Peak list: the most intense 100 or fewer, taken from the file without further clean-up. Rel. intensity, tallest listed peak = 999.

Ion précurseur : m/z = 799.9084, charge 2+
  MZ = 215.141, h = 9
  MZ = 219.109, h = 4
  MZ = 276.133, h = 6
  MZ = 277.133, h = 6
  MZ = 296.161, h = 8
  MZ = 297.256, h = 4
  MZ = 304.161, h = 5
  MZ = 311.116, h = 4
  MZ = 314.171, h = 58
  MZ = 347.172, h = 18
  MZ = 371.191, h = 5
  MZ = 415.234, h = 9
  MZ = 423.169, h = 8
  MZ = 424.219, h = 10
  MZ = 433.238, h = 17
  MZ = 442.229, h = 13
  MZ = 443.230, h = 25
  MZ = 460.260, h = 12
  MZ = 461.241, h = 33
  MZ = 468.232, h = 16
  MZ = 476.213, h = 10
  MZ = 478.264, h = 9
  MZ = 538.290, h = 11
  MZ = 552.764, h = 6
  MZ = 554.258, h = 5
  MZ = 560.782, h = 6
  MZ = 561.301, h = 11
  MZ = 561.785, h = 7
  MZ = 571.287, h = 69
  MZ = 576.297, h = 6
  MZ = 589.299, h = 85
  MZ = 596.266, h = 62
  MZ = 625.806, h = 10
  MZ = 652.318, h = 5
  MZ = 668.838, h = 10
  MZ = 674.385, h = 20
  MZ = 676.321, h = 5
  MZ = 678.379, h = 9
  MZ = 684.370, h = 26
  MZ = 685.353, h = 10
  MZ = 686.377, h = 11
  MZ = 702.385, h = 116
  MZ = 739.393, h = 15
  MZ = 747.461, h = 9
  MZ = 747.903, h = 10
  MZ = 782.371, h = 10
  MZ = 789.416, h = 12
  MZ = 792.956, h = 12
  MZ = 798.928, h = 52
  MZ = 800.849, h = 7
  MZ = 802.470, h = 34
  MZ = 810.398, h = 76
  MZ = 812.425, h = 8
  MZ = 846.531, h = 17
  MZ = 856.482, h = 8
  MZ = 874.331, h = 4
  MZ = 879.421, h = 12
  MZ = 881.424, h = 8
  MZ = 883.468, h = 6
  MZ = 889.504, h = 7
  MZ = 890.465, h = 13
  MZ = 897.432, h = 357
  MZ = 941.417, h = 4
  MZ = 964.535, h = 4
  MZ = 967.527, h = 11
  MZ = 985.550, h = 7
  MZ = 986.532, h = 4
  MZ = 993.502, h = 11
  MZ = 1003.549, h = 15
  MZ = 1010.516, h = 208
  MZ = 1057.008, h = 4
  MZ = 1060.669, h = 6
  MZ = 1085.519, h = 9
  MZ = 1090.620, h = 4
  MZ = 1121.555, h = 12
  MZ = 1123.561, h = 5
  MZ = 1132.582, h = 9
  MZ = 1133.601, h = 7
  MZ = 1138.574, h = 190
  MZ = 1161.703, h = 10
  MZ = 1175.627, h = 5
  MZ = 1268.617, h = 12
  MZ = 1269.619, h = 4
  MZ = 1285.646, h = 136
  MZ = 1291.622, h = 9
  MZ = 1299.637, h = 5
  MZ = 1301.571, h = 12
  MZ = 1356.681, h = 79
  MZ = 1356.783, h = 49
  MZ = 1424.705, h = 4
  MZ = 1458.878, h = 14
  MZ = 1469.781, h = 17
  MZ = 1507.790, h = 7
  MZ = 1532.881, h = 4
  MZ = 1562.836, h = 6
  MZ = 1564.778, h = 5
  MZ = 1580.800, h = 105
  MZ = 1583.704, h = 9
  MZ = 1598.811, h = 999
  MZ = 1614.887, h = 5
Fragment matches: y2 +ER 304.161, y4 +EY 596.266, y5 +K(hib) 810.398, y6 +S 897.432, y7 +I 1010.516, y8 +Q 1138.574, y9 +F 1285.646, y10 +A 1356.681, b3 +ELA 314.171, b4 +F 461.241, b5 +Q 589.299, b6 +I 702.385, b7 +S 789.416, b8 +K(hib) 1003.549, b9 +E 1132.582, b11 +YE 1424.705, y6-18 879.421, y8-17 1121.555, y8-18^2+ 560.782, y9-17 1268.617, b3-18 296.161, b4-18 443.230, b5-18 571.287, b6-18 684.370, b6-17 685.353, a2 215.141, a5 561.301, a6 674.385, precursor 1598.811, int. FQ 276.133, int. AFQ 347.172, int. LAFQ 460.260, y9-17 iso1 1269.619
Possible identities:
- ELAFQISK(hib)EYER, probability 0.90
Mods: hydroxyisobutyrylation on K8; Error: +2.2 ppm; Share of listed intensity explained: 78%; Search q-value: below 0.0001; Measured neutral mass: 1597.802 Da

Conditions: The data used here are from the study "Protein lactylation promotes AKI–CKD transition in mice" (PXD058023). The sample was taken from Mus musculus. Sample details: material: kidney. Enzymatic digestion was performed using trypsin. The instrument was timsTOF Pro. Peaks come from MaxQuant's processed lists, in which most multiply charged fragments are given as 1+.